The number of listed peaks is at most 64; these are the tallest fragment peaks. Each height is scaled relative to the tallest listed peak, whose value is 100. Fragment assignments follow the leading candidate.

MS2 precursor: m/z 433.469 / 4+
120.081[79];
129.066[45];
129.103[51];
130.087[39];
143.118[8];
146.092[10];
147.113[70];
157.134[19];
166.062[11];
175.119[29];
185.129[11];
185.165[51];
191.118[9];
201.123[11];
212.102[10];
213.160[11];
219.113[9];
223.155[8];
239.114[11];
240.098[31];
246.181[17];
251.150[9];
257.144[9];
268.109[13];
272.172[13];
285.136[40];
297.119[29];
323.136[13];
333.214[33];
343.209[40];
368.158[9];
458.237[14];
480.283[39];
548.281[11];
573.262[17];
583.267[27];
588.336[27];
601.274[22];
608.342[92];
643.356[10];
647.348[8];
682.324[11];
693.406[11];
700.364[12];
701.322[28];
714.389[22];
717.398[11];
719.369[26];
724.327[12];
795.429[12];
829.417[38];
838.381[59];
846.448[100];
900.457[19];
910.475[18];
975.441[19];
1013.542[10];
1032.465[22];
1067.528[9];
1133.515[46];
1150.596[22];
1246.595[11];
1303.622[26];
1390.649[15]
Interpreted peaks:
mz,ion
175.119,y_1
272.172,y_2
343.209,y_3
458.237,y_4
573.262,y_5
701.322,y_6
838.381,y_7
975.441,y_8
1032.465,y_9
1133.515,y_10
1246.595,y_11
1303.622,y_12
1390.649,y_13
213.160,b_2
185.165,a_2
Plausible peptides:
- VLAGSGLTGHHQDDAPR 99%
Chemical formula: C72H115N25O25 | Calculated monoisotopic mass: 1729.8496 Da | Backbone bonds with an ion: 14 of 16 | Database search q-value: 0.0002 | Source protein: Histidine ammonia-lyase (hutH, A0ABY3YZB4) | Location: 263-279 | Neutral mass: 1729.847 Da

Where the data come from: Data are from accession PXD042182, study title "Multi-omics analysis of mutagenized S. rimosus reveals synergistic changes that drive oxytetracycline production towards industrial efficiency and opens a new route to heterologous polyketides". Sample species: Streptomyces rimosus subsp. rimosus. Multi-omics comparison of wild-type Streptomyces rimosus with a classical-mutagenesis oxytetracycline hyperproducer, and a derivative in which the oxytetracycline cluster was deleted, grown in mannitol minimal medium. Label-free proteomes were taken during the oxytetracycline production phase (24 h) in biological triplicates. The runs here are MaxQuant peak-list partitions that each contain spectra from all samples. Sample details: material: cells. Proteins were cut into peptides with trypsin. Note that the instrument was Q Exactive HF. Fragment m/z values are singly charged equivalents where a charge could be assigned, and as recorded otherwise.